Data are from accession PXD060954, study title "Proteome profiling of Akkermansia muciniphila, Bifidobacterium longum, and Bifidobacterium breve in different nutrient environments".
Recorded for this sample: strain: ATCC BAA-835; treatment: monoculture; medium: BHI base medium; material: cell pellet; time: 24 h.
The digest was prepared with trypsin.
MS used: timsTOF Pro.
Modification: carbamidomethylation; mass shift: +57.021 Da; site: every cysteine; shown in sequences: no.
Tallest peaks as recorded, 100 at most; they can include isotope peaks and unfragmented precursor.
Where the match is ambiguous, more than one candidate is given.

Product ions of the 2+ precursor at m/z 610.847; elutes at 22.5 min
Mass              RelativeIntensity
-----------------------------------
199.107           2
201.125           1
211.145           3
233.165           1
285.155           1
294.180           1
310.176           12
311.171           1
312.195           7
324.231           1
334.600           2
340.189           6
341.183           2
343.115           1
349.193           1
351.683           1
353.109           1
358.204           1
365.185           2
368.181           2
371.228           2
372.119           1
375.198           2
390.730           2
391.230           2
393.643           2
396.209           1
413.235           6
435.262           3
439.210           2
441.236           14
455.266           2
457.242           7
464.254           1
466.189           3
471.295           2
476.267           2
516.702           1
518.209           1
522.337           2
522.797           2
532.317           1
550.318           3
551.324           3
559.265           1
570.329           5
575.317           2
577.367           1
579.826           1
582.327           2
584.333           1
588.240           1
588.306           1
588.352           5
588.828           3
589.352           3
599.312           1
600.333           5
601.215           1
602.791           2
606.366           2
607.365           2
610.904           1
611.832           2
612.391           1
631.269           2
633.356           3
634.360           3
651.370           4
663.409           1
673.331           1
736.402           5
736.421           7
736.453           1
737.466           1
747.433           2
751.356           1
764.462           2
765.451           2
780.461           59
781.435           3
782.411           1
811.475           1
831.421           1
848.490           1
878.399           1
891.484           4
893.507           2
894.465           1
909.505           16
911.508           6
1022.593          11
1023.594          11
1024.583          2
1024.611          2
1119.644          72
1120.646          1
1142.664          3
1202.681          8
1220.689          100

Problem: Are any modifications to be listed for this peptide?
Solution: None.

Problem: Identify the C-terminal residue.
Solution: It is lysine (K).

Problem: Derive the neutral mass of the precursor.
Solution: The calculation (m/z − 1.00728) × 2 returns 1219.679 Da.

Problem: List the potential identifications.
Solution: TPLEPLLFYK
Posterior probability: 99%

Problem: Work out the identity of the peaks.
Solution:
* 199.107 = b2
* 211.145 = internal PL
* 294.180 = b3-H2O
* 310.176 = y2
* 312.195 = b3
* 340.189 = internal PLE
* 390.730 = y6^2
* 441.236 = b4
* 455.266 = y7^2
* 457.242 = y3
* 471.295 = internal PLLF
* 570.329 = y4
* 633.356 = b6-H2O
* 634.360 = internal PLLFY
* 651.370 = b6
* 663.409 = internal PLEPLL
* 764.462 = b7
* 780.461 = y6
* 891.484 = y7-H2O
* 893.507 = b8-H2O
* 909.505 = y7
* 911.508 = b8
* 1022.593 = y8
* 1023.594 = y8 M+1
* 1119.644 = y9
* 1120.646 = y9 M+1
* 1220.689 = precursor

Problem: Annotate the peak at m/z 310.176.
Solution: m/z: 310.176 | Ion: y2 | Description: the last 2 residues (YK), charge 1+

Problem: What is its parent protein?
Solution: Serine acetyltransferase (Amuc_0527, B2UNZ5), residues 123 to 132.